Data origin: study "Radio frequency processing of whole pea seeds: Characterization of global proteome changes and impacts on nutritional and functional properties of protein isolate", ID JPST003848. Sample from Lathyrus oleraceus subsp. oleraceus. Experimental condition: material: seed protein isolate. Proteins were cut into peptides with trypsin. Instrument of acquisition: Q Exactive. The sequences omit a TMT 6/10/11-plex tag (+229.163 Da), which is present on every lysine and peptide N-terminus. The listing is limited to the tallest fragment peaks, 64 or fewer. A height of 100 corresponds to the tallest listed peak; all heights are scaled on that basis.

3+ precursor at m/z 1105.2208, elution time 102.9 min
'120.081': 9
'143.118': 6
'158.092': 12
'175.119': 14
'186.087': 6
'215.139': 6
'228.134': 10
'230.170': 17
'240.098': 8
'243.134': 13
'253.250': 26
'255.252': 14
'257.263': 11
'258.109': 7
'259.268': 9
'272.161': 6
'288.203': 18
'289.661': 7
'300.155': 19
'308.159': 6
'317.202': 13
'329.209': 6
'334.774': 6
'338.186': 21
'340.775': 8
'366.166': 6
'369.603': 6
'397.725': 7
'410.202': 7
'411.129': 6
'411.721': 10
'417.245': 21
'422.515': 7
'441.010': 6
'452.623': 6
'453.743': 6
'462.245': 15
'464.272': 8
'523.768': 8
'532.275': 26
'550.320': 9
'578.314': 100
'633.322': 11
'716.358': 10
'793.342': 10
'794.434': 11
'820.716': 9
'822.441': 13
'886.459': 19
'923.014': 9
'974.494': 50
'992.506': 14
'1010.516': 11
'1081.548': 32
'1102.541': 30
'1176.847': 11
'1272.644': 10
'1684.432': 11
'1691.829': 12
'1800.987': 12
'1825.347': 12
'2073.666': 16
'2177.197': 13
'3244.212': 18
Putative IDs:
1. SFNPFTSALEGLEQINAVSEGIM(+15.99)TDELR - very likely, 90%
Modifications: oxidation on M23; Molecular formula: C141[13C]4H230N35[15N]O50S; Protein match: Nucleolar protein 56 (KIW84_042020, A0A9D5AQ24); Protein's organism: Pisum sativum; Observed mass: 3312.641 Da
Ions assigned: 578.314 (b3), 1081.548 (b8), 1102.541 (y10-CH4SO), 532.275 (y4), 417.245 (y3), 300.155 (internal LEG), 886.459 (y8-CH4SO), 288.203 (y2), 230.170 (whole tag), 175.119 (y1), 992.506 (b7-H2O), 317.202 (b1), 822.441 (b5), 1691.829 (y15), 158.092 (y1-NH3), 1010.516 (b7), 633.322 (y5), 716.358 (y6-CH4SO), 1272.644 (y12-CH4SO), 550.320 (a3), 120.081 (immonium F), 464.272 (b2), 272.161 (internal SAL), 308.159 (y5-H2O++)